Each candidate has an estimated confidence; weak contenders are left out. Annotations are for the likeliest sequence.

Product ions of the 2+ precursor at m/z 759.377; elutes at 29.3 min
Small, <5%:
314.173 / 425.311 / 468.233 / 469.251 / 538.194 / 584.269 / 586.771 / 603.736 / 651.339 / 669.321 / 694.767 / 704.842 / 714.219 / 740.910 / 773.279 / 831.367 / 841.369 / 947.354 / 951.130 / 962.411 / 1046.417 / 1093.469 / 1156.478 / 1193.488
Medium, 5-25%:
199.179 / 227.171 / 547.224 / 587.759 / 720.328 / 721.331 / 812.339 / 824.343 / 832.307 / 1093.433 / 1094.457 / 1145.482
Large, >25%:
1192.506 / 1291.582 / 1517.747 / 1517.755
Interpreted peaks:
720.328 y6+
1093.433 y9+ +DEE
547.224 y9++
1192.506 y10+ +V
1291.582 y11+ +V
227.171 b2+ +LI
425.311 b4+ +VV
831.367 y7-H2O+
199.179 a2+
1517.747 p+
ID: LIVVDEEHDSSFK (confidence 0.90)
Modifications: none | Theoretical neutral mass: 1516.7409 Da | Cleavages seen: 4 of 12 | Taxon: Caulobacter vibrioides

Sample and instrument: Taxonomy: Caulobacter vibrioides NA1000. Conditions of this sample: strain: NA1000; material: whole cells. Digestion of the proteins employed trypsin. What were the spectra measured on? timsTOF Pro.